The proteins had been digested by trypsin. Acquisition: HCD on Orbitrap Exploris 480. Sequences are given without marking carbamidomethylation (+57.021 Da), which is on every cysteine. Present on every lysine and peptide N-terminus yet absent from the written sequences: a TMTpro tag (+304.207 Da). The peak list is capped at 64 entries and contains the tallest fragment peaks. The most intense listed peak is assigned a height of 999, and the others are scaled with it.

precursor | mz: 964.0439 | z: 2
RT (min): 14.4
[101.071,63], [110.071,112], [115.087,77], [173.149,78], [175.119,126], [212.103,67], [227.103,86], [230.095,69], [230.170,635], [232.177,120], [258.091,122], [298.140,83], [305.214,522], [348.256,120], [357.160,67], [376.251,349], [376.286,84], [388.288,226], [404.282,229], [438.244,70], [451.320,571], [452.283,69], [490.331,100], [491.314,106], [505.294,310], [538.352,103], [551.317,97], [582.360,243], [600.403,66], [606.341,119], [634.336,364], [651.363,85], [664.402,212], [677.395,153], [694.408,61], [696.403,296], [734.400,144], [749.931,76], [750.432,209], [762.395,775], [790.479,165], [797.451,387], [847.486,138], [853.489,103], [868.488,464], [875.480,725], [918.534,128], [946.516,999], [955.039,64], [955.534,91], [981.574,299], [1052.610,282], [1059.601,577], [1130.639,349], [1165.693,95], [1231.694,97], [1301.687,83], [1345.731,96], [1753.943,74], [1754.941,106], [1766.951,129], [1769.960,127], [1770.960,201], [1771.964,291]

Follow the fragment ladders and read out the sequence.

The precursor, m/z 964.0439 with charge state 2+, has neutral mass 1926.073 Da.

y series read C-terminus first; origin at water plus a proton (19.018):
y1 451.320: +432.302 = K(+304.21)
y2 582.360: +131.040 = M
y3 696.403: +114.043 = N
y4 797.451: +101.048 = T
y5 868.488: +71.037 = A
y6 981.574: +113.086 = L/I
y7 1052.610: +71.036 = A
y8 1165.693: +113.083 = L/I
Last y -> MH+ (whole peptide): 761.39 = a gap (residues unknown)

b ions, from the N-terminus, starting at a proton (1.007):
b1 376.251: +375.244 = A with the terminal +304.21
b2 505.294: +129.043 = E
b3 634.336: +129.042 = E
b4 762.395: +128.059 = Q
b5 875.480: +113.085 = L/I
b6 946.516: +71.036 = A
b7 1059.601: +113.085 = L/I
b8 1130.639: +71.038 = A
b9 1231.694: +101.055 = T
b10 1345.731: +114.037 = N
Mass difference, last b ion to MH+ minus H2O: 563.34 = a gap (could be K(+304.21) + M, in either order)

Answer: the peptide is AEEQLALATNMK, with calculated mass 1926.074 Da. The ladders do not distinguish L from I.

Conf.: 99%
Fragment assignments: {"immonium Q": 101.071, "intact tag": 305.214, "a1": 348.256, "b1": 376.251, "y1": 451.320, "b2": 505.294, "y2": 582.360, "a3": 606.341, "b3": 634.336, "y3": 696.403, "a4": 734.400, "b4": 762.395, "y4": 797.451, "a5": 847.486, "y5": 868.488, "b5": 875.480, "b6": 946.516, "precursor-H2O++": 955.039, "precursor-NH3++": 955.534, "y6": 981.574, "y7": 1052.610, "b7": 1059.601, "b8": 1130.639, "y8": 1165.693, "b9": 1231.694, "b10": 1345.731}